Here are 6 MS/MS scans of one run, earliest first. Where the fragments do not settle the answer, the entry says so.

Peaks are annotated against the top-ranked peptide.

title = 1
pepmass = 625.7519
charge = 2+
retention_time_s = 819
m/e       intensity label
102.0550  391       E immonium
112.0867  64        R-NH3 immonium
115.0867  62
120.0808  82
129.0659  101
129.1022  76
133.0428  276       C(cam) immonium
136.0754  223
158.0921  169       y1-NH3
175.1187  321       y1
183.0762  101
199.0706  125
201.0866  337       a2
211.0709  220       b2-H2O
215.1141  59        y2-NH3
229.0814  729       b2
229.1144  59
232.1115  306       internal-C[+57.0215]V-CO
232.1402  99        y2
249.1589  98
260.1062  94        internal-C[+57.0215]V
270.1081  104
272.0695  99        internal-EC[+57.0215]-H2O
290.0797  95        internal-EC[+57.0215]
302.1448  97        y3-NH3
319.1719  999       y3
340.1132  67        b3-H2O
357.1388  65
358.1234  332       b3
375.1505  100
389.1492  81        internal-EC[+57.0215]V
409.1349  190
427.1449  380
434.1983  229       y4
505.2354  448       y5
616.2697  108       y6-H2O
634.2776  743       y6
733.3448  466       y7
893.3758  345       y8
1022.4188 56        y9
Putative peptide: [+27.9949]-EAEC[+57.0215]VEADSGR
Posterior probability: 85%
Alternatives: none of these (prob. 15%)
Mods: formylation on the N-terminus and carbamidomethylation on C4
Calculated monoisotopic mass: 1249.4881 Da
Error: +0.9 ppm
Intensity explained: 80%
Residues the ladder does not order: E1-A2

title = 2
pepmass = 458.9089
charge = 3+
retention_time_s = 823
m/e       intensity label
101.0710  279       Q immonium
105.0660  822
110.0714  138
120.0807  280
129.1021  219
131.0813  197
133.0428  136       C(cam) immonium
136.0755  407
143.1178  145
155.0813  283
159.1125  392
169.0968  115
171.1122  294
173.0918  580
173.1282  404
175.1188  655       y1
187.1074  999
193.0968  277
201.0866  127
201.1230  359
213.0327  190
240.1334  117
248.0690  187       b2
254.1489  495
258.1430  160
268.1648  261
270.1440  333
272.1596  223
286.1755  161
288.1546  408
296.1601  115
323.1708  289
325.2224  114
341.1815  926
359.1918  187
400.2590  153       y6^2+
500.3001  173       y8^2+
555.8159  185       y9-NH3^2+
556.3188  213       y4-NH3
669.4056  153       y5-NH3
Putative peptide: SC[+57.0215]QAEIIELRR
Posterior probability: 75%
Alternatives: none of these (prob. 25%)

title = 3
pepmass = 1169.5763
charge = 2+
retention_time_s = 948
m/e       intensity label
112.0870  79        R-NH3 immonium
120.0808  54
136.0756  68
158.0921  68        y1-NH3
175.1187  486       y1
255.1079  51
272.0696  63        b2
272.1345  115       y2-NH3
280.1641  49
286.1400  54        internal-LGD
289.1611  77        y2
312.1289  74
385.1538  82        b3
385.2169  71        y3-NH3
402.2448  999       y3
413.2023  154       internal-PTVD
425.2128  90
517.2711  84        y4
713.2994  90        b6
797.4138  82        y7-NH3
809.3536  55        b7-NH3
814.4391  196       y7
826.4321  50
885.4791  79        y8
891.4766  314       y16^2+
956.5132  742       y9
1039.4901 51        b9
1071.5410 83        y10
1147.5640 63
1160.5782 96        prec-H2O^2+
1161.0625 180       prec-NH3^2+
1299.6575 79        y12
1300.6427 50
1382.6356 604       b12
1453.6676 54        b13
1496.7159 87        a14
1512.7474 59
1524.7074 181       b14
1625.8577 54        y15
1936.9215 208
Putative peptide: C[+57.0215]Q[-17.0265]LGDRLNVEVDAAPTVDLNR
Posterior probability: 75%
Alternatives: none of these (prob. 25%)

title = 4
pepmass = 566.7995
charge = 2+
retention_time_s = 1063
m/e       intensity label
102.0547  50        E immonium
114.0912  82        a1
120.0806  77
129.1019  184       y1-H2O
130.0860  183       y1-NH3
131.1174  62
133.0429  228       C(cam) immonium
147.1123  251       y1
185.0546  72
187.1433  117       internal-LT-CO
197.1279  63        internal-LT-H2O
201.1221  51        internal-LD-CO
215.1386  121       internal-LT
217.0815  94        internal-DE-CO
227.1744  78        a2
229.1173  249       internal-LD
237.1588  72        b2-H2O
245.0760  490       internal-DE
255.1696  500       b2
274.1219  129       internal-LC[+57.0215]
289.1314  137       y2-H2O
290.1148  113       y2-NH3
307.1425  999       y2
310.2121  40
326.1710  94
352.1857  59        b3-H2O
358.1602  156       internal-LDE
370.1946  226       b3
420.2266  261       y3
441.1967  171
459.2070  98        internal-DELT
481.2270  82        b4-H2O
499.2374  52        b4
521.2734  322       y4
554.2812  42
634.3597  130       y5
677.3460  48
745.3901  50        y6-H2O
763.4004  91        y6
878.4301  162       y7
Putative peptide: [+27.9949]-ILDELTLC[+57.0215]K
Posterior probability: 85%
Alternatives: none of these (prob. 15%)
Mods: formylation on the N-terminus and carbamidomethylation on C8
Calculated monoisotopic mass: 1131.5846 Da
Error: -0.1 ppm
Intensity explained: 91%
Residues the ladder does not order: I1-L2

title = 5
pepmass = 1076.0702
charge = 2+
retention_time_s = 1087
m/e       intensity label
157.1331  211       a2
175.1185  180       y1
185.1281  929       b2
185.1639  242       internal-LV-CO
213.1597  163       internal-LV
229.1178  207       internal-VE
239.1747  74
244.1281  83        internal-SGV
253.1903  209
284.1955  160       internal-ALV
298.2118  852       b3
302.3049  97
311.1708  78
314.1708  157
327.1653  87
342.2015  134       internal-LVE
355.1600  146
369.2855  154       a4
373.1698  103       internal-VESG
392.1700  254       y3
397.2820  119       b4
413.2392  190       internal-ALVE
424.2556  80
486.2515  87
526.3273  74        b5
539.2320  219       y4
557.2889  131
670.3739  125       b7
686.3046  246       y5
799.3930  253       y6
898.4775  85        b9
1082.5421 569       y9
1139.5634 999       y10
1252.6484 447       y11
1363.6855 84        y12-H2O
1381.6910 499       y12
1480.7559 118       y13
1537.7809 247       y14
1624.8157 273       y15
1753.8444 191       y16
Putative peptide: LALVESGVELGPSVLFFGC[+57.0215]R via the M+1 peak
Posterior probability: 99%
Mods: carbamidomethylation on C19
Calculated monoisotopic mass: 2149.1242 Da
Intensity explained: 88%
Residues the ladder does not order: L1-A2, P12-V14, G18-C19

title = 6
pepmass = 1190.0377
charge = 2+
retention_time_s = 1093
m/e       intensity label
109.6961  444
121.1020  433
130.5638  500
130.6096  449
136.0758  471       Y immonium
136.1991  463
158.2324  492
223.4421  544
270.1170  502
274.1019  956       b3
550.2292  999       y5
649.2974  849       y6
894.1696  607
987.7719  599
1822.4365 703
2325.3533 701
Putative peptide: ASDIWN[+0.9840]M[+15.9949]ISQGAYLYVC[+57.0215]GDAK
Posterior probability: 40%
Alternatives: ASDIWNM[+15.9949]ISQ[+0.9840]GAYLYVC[+57.0215]GDAK (prob. 10%); ASDIWNM[+15.9949]ISQGAYLYVC[+57.0215]GDAK via the M+1 peak (prob. 10%); none of these (prob. 40%)
Deamidation and a 13C precursor both add about 1 Da.

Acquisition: Protease for the digest: trypsin. Instrument for these spectra: Q Exactive.